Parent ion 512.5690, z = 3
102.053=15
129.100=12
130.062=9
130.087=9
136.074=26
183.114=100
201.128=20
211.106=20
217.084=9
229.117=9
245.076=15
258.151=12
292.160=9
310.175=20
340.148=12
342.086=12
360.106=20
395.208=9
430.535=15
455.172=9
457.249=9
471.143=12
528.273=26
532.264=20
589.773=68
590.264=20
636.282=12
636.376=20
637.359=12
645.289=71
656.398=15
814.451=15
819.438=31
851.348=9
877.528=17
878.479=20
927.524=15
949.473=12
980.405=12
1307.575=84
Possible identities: {"EVEDDEYKAFYK": 0.99}
Mods: none | Calculated monoisotopic mass: 1534.6828 Da | Precursor error: +1.6 ppm | Bonds covered: 7 of 11 | Neutral mass: 1534.685 Da
Peak annotations: 1307.575 y10, 645.289 y10-H2O^2, 589.773 y9^2, 819.438 y6, 528.273 y4, 136.074 Imm-Y, 211.106 b2-H2O, 532.264 y8^2, 360.106 int. EDD, 310.175 y2, 102.053 a1, 245.076 int. ED, 129.100 y1-H2O, 340.148 b3-H2O, 457.249 y3, 130.087 y1-NH3, 229.117 b2, 455.172 b4-H2O

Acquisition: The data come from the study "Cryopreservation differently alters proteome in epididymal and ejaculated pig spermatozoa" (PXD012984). The biological material was derived from Sus scrofa domesticus. The study compares the proteome of fresh and frozen-thawed boar spermatozoa taken from the cauda epididymis and from the ejaculate of the same boars, which differ in how well they survive freezing. Four sperm sources (fresh and frozen-thawed, epididymal and ejaculated) were quantified by SWATH with three technical replicates each. Sample details: material: spermatozoa. Peptides were generated by digestion with trypsin. Data were collected on TripleTOF 5600.